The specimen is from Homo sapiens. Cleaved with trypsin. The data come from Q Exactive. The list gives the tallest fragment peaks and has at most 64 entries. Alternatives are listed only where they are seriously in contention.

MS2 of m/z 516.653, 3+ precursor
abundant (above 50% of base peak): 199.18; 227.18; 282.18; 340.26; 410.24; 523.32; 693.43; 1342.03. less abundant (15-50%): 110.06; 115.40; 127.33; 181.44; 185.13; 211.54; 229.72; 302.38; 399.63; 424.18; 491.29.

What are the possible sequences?
LLLLESVSGLLQPR(+10) 99%

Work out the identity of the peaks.
185.13 (y1+) | 282.18 (y2+) | 410.24 (y3+) | 523.32 (y4+) | 693.43 (y6+) | 227.18 (b2+) | 340.26 (b3+) | 199.18 (a2+)

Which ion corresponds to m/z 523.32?
You are looking at y4+ at m/z 523.32, which corresponds to the last 4 residues (LQPR), charge 1+.

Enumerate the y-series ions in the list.
y1, y2, y3, y4 and y6.

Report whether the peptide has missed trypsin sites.
No missed cleavages.